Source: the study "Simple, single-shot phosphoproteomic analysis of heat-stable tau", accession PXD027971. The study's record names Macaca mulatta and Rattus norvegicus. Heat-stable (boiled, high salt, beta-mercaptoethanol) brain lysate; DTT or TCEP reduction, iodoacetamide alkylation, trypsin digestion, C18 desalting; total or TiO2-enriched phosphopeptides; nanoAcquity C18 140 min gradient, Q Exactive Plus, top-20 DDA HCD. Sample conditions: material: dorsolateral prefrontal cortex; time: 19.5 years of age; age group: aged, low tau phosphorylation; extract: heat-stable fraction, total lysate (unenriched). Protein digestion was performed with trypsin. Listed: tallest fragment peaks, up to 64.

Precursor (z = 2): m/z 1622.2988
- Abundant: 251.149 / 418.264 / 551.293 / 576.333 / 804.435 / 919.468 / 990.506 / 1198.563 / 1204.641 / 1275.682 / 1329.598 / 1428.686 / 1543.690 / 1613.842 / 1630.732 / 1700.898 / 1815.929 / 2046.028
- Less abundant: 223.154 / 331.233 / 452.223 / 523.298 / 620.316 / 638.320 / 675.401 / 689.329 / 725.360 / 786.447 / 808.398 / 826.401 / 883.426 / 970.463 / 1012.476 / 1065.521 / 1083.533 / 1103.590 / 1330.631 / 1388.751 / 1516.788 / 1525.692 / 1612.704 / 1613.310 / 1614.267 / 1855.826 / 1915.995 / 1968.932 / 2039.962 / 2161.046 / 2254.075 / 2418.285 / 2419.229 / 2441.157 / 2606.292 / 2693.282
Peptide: HLSNVSSTGSIDMVDSPQLATLADEVSASLAK
Estimated confidence: 0.99
Alternative assignments: none close
Formula: C136H227N37O52S; Calculated mass: 3242.5977 Da; Intensity explained: 87%; Cleavages seen: 25 of 31; Measured neutral mass: 3242.583 Da
Fragment annotation: a2 = 223.154, b2 = 251.149, y3 = 331.233, y4 = 418.264, b4 = 452.223, a5 = 523.298, b5 = 551.293, y6 = 576.333, b6-H2O = 620.316, b6 = 638.320, y7 = 675.401, b7 = 725.360, y8-H2O = 786.447, y8 = 804.435, b8-H2O = 808.398, b8 = 826.401, b9 = 883.426, y9 = 919.468, b10 = 970.463, y10 = 990.506, b11-H2O = 1065.521, b11 = 1083.533, y11 = 1103.590, b12 = 1198.563, y12 = 1204.641, y13 = 1275.682, b13 = 1329.598, y14 = 1388.751, b14 = 1428.686, b15-H2O = 1525.692, b15 = 1543.690, b16-H2O = 1612.704, prec-H2O^2+ = 1613.310, b16 = 1630.732, y17 = 1700.898, y18 = 1815.929, b18 = 1855.826, b19 = 1968.932, b20 = 2039.962, y20 = 2046.028, y21 = 2161.046, b22 = 2254.075, y26 = 2606.292, y27 = 2693.282